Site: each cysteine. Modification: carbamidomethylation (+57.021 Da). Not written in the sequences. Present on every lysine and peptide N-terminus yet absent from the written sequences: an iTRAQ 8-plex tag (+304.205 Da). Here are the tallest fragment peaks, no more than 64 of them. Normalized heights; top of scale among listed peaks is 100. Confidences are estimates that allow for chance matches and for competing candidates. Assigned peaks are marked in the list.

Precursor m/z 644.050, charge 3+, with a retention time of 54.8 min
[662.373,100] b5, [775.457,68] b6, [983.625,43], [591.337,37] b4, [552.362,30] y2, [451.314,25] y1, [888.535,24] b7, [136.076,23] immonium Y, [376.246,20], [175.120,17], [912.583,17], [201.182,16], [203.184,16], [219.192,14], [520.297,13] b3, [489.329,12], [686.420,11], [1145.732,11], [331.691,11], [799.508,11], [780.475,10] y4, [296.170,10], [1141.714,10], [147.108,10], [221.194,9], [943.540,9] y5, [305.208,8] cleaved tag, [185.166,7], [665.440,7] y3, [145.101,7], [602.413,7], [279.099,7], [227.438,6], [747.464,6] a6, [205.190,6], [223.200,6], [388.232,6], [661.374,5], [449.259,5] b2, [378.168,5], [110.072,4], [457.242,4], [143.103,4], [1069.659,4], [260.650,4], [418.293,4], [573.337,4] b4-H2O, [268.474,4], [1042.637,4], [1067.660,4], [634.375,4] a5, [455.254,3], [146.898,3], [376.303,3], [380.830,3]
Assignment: GSAAAIIVYDITK
Assignment confidence: confident, 99%
Chemical formula: C74[13C]14H148N20[15N]2O25 | Share of listed intensity explained: 52% | Bonds covered: 11 of 12 | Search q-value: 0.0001

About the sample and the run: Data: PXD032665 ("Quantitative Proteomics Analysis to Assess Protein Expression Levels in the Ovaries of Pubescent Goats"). Source organism: Capra hircus. The sample: strain: Anhui white goat; material: ovary; itraq mix: prepubertal and pubertal ovaries. The proteins had been digested by trypsin. Measurements were performed with Q Exactive HF as the instrument.